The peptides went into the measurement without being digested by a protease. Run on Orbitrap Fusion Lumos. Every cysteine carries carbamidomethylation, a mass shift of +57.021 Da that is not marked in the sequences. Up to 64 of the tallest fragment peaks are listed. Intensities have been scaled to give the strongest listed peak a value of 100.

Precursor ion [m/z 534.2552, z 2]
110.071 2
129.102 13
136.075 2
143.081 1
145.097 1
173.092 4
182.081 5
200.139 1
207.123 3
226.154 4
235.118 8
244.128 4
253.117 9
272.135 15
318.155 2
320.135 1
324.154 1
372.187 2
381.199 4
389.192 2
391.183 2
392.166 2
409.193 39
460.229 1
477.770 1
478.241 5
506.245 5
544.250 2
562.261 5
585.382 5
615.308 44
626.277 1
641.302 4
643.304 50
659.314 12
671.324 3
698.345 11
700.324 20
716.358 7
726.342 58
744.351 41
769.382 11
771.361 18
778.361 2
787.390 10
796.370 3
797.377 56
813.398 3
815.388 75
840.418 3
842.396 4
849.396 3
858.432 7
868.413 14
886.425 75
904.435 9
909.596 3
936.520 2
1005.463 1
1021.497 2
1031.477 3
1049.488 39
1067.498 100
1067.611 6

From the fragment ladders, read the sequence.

Precursor m/z 534.2552 at 2+ works out to 1066.496 Da neutral mass.

y ions read from the C-terminal end; the starting point is water plus a proton (19.018):
y1 182.081: +163.063 = Y
y2 253.117: +71.036 = A
y3 324.154: +71.037 = A
y5 562.261: +238.107 = a gap that fits H + T (order open)
y6 659.314: +97.053 = P
y7 796.370: +137.056 = H
Delta mass, final y ion to intact peptide (MH+): 271.13 = a gap that fits D + R (order open)

b series, N-terminal end first, starting from the mass of a proton (1.007):
b2 272.135: +271.128 = a gap that fits D + R (order open)
b3 409.193: +137.058 = H
b4 506.245: +97.052 = P
b5 643.304: +137.059 = H
b6 744.351: +101.047 = T
b7 815.388: +71.037 = A
b8 886.425: +71.037 = A
Whole peptide (MH+, less water) minus the last b ion: 163.07 = Y

Putting the steps together: (271.128 Da)HPHTAAY. This is not a full sequence.

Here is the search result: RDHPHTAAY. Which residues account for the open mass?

271.128: RD, 271.128 by calculation
Peptide mass: 1066.494 Da (calculated).

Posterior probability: 99%
Peak annotations:
mz,ion
182.081,y1
253.117,y2
324.154,y3
562.261,y5
659.314,y6
796.370,y7
272.135,b2
409.193,b3
506.245,b4
643.304,b5
744.351,b6
815.388,b7
886.425,b8
544.250,y5-H2O
641.302,y6-H2O
778.361,y7-H2O
391.183,b3-H2O
392.166,b3-NH3
626.277,b5-NH3
726.342,b6-H2O
797.377,b7-H2O
868.413,b8-H2O
381.199,a3
615.308,a5
716.358,a6
787.390,a7
858.432,a8
1067.498,parent
143.081,int. AA
145.097,int. TA-CO
173.092,int. TA
207.123,int. HP-CO
235.118,int. HP
244.128,int. TAA
478.241,int. PHTAA
110.071,imm(H)
136.075,imm(Y)